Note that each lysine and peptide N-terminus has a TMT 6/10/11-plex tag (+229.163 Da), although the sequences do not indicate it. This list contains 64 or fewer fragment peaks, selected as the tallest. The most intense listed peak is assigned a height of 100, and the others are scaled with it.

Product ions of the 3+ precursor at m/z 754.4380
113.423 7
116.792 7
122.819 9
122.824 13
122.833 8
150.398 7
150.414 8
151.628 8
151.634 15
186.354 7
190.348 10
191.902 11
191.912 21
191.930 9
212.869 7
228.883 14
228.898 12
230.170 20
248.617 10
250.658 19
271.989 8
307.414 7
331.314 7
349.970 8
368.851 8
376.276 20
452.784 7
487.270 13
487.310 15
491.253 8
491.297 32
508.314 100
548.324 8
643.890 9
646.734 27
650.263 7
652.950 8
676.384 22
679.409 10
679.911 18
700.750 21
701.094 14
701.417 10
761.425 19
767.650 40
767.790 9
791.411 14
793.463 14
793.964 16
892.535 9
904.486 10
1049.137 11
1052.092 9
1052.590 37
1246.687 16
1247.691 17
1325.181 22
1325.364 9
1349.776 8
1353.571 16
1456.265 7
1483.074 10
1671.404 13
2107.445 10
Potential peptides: {"ALKEN(deam)GITAIDGAGDK": "95%"}
PTMs: deamidation on N5; Molecular formula: C90[13C]12H172N21[15N]3O32; Theoretical neutral mass: 2260.2883 Da; Error: +1.7 ppm; Protein match: Protein GrpE (grpE, A0A179W5A5); Location: 135-150
Peak identities: 230.170 = cleaved tag, 376.276 = y1, 491.297 = y2, 508.314 = b5++, 548.324 = y3, 643.890 = b8++, 676.384 = y5, 679.409 = b9++, 791.411 = y6, 793.463 = b11++, 793.964 = b11++ 13C, 904.486 = y7, 1246.687 = y11, 1247.691 = y11 13C

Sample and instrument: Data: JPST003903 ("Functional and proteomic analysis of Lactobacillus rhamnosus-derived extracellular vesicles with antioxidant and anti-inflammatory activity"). Source species: Lacticaseibacillus rhamnosus. The sample: strain: BS-Pro-8 (KCTC 15876BP); material: bacterial vesicles (extracellular vesicles and cell-derived vesicles, pooled); method: TMT 6-plex, nano-LC C18, Orbitrap Exploris 480; tmt channels: extracellular vesicles and cell-derived vesicles. Enzyme: trypsin. Acquired with HCD fragmentation.